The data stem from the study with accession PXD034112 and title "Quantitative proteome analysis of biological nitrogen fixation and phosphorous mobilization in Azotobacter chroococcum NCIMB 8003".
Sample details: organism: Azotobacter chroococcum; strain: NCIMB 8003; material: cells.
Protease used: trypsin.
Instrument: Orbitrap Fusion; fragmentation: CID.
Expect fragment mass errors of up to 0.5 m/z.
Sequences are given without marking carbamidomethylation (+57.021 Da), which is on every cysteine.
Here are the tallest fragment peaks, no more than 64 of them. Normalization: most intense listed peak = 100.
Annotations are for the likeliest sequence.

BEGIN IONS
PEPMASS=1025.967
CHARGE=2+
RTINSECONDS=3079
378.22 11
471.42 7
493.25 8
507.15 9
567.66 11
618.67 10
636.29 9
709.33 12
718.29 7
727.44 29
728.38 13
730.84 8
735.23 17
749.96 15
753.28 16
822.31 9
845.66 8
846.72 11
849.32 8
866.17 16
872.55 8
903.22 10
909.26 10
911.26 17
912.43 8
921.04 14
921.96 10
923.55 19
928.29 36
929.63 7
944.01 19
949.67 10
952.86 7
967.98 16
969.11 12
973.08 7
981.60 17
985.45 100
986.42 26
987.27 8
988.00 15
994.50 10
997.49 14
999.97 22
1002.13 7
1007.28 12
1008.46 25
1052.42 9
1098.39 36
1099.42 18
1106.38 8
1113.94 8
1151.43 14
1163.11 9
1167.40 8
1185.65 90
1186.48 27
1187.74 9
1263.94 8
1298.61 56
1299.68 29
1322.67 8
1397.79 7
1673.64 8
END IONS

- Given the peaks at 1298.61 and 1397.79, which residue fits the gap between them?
  The residue matching the gap of 99.18 is valine (V), residue mass 99.07.

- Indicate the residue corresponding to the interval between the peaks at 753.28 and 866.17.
  Gap: 112.89 | Match: leucine or isoleucine (L/I) | Residue mass: 113.08

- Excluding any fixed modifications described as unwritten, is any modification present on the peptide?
  No reportable modification.

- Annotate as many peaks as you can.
  985.45 [y10]; 1185.65 [y12]; 1298.61 [y13]; 928.29 [y9]; 1098.39 [y11]; 1299.68 [y13 M+1]; 727.44 [y6]; 1186.48 [y12 M+1]; 986.42 [y10 M+1]; 1099.42 [y11 M+1]; 735.23 [b7-H2O]; 911.26 [y9-NH3]; 753.28 [b7]; 866.17 [b8]; 728.38 [y6 M+1]; 709.33 [y6-H2O]; 378.22 [y3]; 507.15 [b5]; 636.29 [b6-H2O]; 1673.64 [b17]; 493.25 [y4]; 912.43 [y9-NH3 M+1]; 1397.79 [y14]; 952.86 [b19++]

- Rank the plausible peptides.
  SSGCDFVISLGGGSPHDCAK
Estimated confidence: 99%

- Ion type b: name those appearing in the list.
  b5, b7, b8, b17 and b19.

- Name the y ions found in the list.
  y3, y4, y6, y9, y10, y11, y12, y13 and y14.

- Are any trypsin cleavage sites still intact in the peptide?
  Zero missed sites.